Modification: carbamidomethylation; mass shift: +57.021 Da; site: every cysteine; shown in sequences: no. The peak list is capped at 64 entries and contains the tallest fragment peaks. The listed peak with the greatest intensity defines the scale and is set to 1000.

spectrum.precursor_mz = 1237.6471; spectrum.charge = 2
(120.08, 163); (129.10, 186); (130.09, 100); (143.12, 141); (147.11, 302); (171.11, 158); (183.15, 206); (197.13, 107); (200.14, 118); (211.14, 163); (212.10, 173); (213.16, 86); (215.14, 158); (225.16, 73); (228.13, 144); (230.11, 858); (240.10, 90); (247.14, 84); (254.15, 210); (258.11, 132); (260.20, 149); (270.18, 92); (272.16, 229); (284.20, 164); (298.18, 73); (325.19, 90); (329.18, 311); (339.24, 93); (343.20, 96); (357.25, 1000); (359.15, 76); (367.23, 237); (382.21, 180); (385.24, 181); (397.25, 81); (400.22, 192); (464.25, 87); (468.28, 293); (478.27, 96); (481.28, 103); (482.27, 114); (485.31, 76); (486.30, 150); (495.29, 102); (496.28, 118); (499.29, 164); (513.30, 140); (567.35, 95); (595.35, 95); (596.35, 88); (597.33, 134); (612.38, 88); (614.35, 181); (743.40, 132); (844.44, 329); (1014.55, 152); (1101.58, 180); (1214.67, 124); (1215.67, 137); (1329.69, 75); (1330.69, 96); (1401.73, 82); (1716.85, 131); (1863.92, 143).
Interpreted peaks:
* 147.11 = y1
* 260.20 = y2
* 357.25 = y3
* 486.30 = y4
* 614.35 = y5
* 743.40 = y6
* 844.44 = y7
* 1014.55 = y9
* 1101.58 = y10
* 1214.67 = y11
* 1329.69 = y12
* 171.11 = b2
* 284.20 = b3
* 385.24 = b4
* 513.30 = b5
* 612.38 = b6
* 129.10 = y1-18
* 130.09 = y1-17
* 339.24 = y3-18
* 468.28 = y4-18
* 596.35 = y5-18
* 367.23 = b4-18
* 495.29 = b5-18
* 496.28 = b5-17
* 595.35 = b6-17
* 143.12 = a2
* 485.31 = a5
* 183.15 = int(PL-28)
* 197.13 = int(IT-18)
* 200.14 = int(QV-28)
* 211.14 = int(PL)
* 212.10 = int(TQ-18)
* 215.14 = int(IT)
* 228.13 = int(QV)
* 230.11 = int(TQ)
* 240.10 = int(EQ-18)
* 247.14 = int(VF)
* 254.15 = int(GIT-18)
* 258.11 = int(EQ)
* 272.16 = int(GIT)
* 325.19 = int(ITQ-18)
* 329.18 = int(TQV)
* 343.20 = int(ITQ)
* 359.15 = int(TEQ)
* 400.22 = int(GITQ)
* 120.08 = imm. F
* 1215.67 = y11 M+1
* 1330.69 = y12 M+1
Proposed peptide: LGITQVFSNNADLSGITEQEPLK
P(correct): 0.99
Other possibilities: -
Modified residues: none; Explained intensity: 84%; Cleavages seen: 16 of 22; Precursor neutral mass: 2473.280 Da

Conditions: Digestion of the proteins employed trypsin. Precursors were fragmented using HCD; instrument: Q Exactive.